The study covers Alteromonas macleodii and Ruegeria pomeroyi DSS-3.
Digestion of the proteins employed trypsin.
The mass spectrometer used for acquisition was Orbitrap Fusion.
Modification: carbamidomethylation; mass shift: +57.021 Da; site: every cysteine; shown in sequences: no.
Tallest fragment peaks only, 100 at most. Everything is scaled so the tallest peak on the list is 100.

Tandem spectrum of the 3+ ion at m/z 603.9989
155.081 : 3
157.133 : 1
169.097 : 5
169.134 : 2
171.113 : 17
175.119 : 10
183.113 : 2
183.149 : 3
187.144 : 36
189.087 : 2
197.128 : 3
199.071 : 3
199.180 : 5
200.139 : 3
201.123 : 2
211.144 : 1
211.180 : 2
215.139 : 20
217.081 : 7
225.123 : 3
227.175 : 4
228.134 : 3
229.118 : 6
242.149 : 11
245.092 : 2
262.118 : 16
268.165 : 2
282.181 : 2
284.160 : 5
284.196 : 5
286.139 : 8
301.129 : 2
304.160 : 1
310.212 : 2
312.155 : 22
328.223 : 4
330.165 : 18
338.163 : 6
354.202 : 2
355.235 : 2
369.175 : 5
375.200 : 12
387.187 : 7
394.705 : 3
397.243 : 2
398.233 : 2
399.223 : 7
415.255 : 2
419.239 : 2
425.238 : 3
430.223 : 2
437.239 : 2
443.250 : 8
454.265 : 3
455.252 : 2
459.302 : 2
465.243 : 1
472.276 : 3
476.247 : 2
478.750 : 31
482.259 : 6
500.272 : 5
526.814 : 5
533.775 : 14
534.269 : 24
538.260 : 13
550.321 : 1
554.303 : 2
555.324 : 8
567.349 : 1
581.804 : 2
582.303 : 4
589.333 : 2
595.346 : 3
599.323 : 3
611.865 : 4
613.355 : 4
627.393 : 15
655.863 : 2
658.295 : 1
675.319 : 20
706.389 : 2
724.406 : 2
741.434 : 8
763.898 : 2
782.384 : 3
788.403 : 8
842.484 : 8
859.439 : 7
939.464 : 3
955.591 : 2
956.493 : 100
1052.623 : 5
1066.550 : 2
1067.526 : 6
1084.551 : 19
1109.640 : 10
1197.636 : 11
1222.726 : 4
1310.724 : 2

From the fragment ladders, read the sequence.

Precursor record: m/z 603.9989 | charge 3+ | neutral mass 1808.975 Da.

The y ladder begins at 19.018 (water plus a proton) and is read from the C-terminus:
y1 175.119: +156.101 = R
y2 304.160: +129.041 = E
y3 375.200: +71.040 = A
y4 538.260: +163.060 = Y
y5 675.319: +137.059 = H
y6 788.403: +113.084 = L/I
y7 859.439: +71.036 = A
y8 956.493: +97.054 = P
y9 1084.551: +128.058 = Q
y10 1197.636: +113.085 = L/I
y11 1310.724: +113.088 = L/I
What is left from the last y ion to MH+: 499.26 = residues left unassigned

b ions, from the N-terminus, starting at a proton (1.007):
b2 171.113: +170.106 = a gap consistent with A + V, or G + L/I
b3 284.196: +113.083 = L/I
b4 399.223: +115.027 = D
b5 500.272: +101.049 = T
b6 613.355: +113.083 = L/I

Reading, N- to C-terminus: [gap 170.106]LDTLLQPALHYAER (unresolved stretches are given as masses). Mass does not tell L from I, so L stands for either.

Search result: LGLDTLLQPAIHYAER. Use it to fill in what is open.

The gap of 170.106 is LG, calculated 170.106.
Calculated mass 1808.978 Da; observed 1808.975 Da.

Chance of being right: 99%
Peak labels: 956.493 y8, 478.750 y8 2+, 534.269 y9-NH3 2+, 312.155 internal LDT-H2O, 675.319 y5, 1084.551 y9, 330.165 internal LDT, 171.113 b2, 533.775 y9-H2O 2+, 538.260 y4, 375.200 y3, 1197.636 y10, 242.149 internal LQ, 175.119 y1, 788.403 y6, 286.139 internal GLD, 443.250 internal LDTL, 399.223 b4, 859.439 y7, 217.081 internal DT, 387.187 internal GLDT, 338.163 y5 2+, 1067.526 y9-NH3, 229.118 internal LD, 482.259 b5-H2O, 199.180 internal LL-CO, 169.097 internal PA, 284.196 b3, 500.272 b5, 227.175 internal LL, 582.303 internal PAIHY, 613.355 b6, 328.223 internal TLL, 199.071 internal DT-H2O, 595.346 b6-H2O, 599.323 y10 2+, 939.464 y8-NH3, 394.705 y6 2+, 472.276 a5, 430.223 y7 2+, 355.235 internal LLQ, 201.123 internal LD-CO, 706.389 y12 2+, 310.212 internal TLL-H2O, 301.129 internal HY, 419.239 internal PAIH, 282.181 internal PAI, 189.087 internal DT-CO, 655.863 y11 2+, 1310.724 y11, 763.898 y13 2+, 1066.550 y9-H2O, 658.295 y5-NH3, 304.160 y2
Probable co-eluting peptide: TIFNILGPLTNPAGVKR, charge 3, m/z 604.36; its peaks: 215.139 b2, 459.302 y4, 476.247 b4, 589.333 b5, 627.393 y6, 741.434 y7, 842.484 y8, 1052.623 y10, 1109.640 y11, 1222.726 y12